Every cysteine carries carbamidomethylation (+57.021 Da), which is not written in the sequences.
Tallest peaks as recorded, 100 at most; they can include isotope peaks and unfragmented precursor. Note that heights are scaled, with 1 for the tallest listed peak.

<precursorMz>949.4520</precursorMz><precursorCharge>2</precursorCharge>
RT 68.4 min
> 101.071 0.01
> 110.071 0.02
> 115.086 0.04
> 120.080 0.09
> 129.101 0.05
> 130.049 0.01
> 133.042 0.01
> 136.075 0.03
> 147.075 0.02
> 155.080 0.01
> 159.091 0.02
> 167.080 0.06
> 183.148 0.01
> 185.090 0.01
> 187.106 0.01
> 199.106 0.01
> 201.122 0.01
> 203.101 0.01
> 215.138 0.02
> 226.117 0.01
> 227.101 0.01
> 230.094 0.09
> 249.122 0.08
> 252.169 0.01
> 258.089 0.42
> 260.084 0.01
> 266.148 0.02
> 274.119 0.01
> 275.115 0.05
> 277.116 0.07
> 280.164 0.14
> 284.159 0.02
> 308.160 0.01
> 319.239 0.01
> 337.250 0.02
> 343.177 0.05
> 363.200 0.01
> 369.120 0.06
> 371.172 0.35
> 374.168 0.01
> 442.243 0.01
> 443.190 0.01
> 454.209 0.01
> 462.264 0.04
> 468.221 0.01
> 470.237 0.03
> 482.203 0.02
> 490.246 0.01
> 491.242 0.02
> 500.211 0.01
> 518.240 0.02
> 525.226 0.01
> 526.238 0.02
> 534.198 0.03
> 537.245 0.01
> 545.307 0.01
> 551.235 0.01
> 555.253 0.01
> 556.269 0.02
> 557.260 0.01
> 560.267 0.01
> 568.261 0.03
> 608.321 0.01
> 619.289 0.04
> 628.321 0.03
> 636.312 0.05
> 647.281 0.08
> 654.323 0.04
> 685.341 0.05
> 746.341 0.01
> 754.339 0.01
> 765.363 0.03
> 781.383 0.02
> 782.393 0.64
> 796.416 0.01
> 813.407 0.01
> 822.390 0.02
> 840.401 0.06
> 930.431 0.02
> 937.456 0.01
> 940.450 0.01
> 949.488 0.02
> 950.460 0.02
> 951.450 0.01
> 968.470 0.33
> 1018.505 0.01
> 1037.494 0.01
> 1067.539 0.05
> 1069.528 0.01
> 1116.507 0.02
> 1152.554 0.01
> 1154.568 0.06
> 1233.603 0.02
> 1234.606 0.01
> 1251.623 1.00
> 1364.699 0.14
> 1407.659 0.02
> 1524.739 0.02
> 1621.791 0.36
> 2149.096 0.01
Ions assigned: 1251.62 is y11; 782.39 is y7; 258.09 is internal PC; 1621.79 is y14; 371.17 is internal PCL; 968.47 is y8; 1364.70 is y12; 120.08 is Imm-F; 230.09 is internal PC-CO; 249.12 is a2; 647.28 is b5; 277.12 is b2; 167.08 is internal PS-H2O; 1154.57 is y10; 685.34 is y6; 1067.54 is y9; 654.32 is internal PCLPSV; 619.29 is a5; 628.32 is y5; 534.20 is b4; 470.24 is internal PSVW; 765.36 is y7-NH3; 568.26 is internal PGPCR; 284.16 is internal PSV; 266.15 is internal PSV-H2O; 1524.74 is y13; 215.14 is y2; 930.43 is b8; 1233.60 is y11-H2O; 159.09 is Imm-W; 1116.51 is b9; 374.17 is b3; 951.45 is y8-NH3; 274.12 is internal CL; 133.04 is Imm-C(cam); 555.25 is internal PCLPS; 940.45 is precursor-H2O++; 468.22 is internal PCLP; 185.09 is internal PS; 1234.61 is y11-H2O isotope; 199.11 is internal EP-CO; 187.11 is internal SV; 227.10 is internal EP; 500.21 is internal EPCL; 155.08 is internal PG
Sequence: FEPCLPSVWPGPCRPV (prob. 90%)
Elemental formula: C87H128N22O22S2
Monoisotopic mass: 1896.9015 Da
Share of listed intensity explained: 79%
Taxon: Mus musculus
Neutral mass: 1896.889 Da

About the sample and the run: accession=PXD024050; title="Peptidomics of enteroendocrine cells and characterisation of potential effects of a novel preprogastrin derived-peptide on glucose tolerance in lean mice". Biological source: Mus musculus. Proteolytic digestion was not part of the sample preparation. Source instrument: Q Exactive.